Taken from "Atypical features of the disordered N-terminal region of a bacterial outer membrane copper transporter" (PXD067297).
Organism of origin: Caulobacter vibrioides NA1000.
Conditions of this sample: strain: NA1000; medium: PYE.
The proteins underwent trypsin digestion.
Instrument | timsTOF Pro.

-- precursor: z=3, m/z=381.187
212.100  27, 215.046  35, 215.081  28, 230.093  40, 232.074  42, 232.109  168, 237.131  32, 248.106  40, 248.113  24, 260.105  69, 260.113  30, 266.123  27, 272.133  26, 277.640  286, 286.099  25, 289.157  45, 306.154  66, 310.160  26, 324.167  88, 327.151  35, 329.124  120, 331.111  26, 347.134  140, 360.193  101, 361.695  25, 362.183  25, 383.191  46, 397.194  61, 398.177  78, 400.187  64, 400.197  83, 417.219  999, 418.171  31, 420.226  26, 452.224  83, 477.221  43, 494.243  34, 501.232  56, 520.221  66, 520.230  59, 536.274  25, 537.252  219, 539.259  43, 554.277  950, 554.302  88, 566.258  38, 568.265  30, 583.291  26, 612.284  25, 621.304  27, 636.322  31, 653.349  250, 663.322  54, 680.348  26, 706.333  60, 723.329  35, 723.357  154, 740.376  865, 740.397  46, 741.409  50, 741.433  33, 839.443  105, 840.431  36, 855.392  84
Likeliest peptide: AAC[Carbamidomethyl]VSVHGANR
Match probability: 0.98
Alternatives: -
Modified residues: carbamidomethylation on C3 | Molecular formula: C45H76N18O15S | Theoretical neutral mass: 1140.5458 Da | Share of listed intensity explained: 74% | Bond coverage: 7 of 10 | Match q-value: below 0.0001 | Measured neutral mass: 1140.539 Da
Marked peaks:
232.074: internal-AC[Carbamidomethyl]
232.109: internal-C[Carbamidomethyl]V-28
237.131: internal-VH
260.105: internal-C[Carbamidomethyl]V
266.123: internal-HGA
272.133: y2-17
277.640: y5^2
289.157: y2
306.154: internal-SVH-18
324.167: internal-SVH
329.124: internal-C[Carbamidomethyl]VS-18
347.134: internal-C[Carbamidomethyl]VS
360.193: y3
400.187: y4-17
417.219: y4
418.171: internal-AC[Carbamidomethyl]VS
420.226: y8^2
537.252: y5-17
554.277: y5
636.322: y6-17
653.349: y6
723.357: y7-17
740.376: y7
839.443: y8